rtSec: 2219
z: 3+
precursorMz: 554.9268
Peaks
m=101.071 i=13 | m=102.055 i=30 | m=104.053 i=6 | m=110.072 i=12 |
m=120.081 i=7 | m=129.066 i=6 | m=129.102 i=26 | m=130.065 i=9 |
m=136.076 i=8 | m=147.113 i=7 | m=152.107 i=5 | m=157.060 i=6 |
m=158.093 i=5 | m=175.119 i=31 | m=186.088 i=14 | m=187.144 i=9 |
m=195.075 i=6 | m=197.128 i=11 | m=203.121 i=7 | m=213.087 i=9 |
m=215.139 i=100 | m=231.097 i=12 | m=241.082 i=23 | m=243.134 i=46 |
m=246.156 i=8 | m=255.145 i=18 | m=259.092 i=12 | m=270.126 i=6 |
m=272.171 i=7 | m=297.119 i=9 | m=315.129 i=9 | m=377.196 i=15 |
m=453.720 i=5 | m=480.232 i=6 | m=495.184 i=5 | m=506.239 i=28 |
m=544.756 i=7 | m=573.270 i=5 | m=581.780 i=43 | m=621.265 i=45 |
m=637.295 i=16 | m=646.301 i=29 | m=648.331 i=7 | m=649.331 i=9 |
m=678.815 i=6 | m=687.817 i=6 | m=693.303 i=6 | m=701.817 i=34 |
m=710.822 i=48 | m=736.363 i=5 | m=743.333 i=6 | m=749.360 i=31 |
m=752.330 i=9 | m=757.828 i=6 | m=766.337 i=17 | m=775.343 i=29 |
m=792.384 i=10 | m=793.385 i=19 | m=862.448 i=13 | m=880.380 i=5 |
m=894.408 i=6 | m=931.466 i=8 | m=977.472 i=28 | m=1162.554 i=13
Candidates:
- LEEEGQS(fo)LKDEMAR | 90%
Formula: C67H111N19O28S; Theoretical neutral mass: 1661.7567 Da; Precursor error: +1.1 ppm; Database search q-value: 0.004; Measured neutral mass: 1661.759 Da; Order not fixed by the main ion series: G5-Q6
What each peak is:
215.139 → a2+
710.822 → y12++
243.134 → b2+
621.265 → y5+
581.780 → y10++
701.817 → y12-H2O++
749.360 → y6+
175.119 → y1+
102.055 → Imm-E
775.343 → y13++
646.301 → y11++
977.472 → y8+
506.239 → y4+
241.082 → int. EE-H2O
766.337 → y13-H2O++
637.295 → y11-H2O++
377.196 → y3+
186.088 → int. GQ
862.448 → y7+
1162.554 → y10+
101.071 → Imm-Q
259.092 → int. EE
231.097 → int. EE-CO
315.129 → int. EGQ
297.119 → int. EGQ-H2O
246.156 → y2+
544.756 → y9-NH3++
104.053 → Imm-M
480.232 → y8-H2O++
573.270 → y10-NH3++
158.093 → y1-NH3+

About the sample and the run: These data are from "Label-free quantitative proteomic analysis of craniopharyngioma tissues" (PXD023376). Taxonomy: Homo sapiens. Recorded for this sample: material: tumor tissue; clinical group: adamantinomatous craniopharyngioma. The protein sample was treated with trypsin for digestion. Setup: Q Exactive Plus, HCD.